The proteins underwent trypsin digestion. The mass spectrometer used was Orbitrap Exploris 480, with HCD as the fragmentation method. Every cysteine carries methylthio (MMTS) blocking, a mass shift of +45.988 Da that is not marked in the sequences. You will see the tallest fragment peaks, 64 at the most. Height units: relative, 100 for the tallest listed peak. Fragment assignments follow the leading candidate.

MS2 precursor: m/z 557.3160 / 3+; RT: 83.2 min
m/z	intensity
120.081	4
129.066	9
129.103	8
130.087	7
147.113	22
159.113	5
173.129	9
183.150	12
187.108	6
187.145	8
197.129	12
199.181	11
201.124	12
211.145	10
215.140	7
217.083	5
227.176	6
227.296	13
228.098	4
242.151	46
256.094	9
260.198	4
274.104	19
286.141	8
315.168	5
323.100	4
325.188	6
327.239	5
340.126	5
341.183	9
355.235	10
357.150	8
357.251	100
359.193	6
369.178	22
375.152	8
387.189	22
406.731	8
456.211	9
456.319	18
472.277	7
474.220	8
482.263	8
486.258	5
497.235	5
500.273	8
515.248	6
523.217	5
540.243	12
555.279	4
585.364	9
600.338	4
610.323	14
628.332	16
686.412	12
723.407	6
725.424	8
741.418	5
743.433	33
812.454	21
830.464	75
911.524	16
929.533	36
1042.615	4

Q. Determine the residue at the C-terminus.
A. Lysine, i.e. K.

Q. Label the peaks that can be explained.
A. 129.066 [b2] | 129.103 [y1-H2O] | 130.087 [y1-NH3] | 147.113 [y1] | 159.113 [int VS-CO] | 183.150 [int PI-CO] | 187.108 [int VS] | 187.145 [int TI-CO] | 197.129 [int VP] | 199.181 [int II-CO] | 211.145 [int PI] | 215.140 [int TI] | 217.083 [int DT] | 227.176 [int II] | 242.151 [b3] | 256.094 [int GDT-H2O] | 260.198 [y2] | 274.104 [int GDT] | 286.141 [int IGD] | 327.239 [a4] | 355.235 [b4] | 357.251 [y3] | 375.152 [int SGTE] | 387.189 [int IGDT] | 406.731 [y8-H2O++] | 456.319 [y4] | 585.364 [y5] | 600.338 [a7] | 610.323 [b7-H2O] | 628.332 [b7] | 686.412 [y6] | 723.407 [b8-H2O] | 725.424 [y7-H2O] | 741.418 [b8] | 743.433 [y7] | 812.454 [y8-H2O] | 830.464 [y8] | 911.524 [y9-H2O] | 929.533 [y9] | 1042.615 [y10]

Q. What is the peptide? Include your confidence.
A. GAIIGDTIVSGTEVPIK - near certain

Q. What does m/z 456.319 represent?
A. What appears at m/z 456.319 is y4, namely the last 4 residues (VPIK), charge 1+.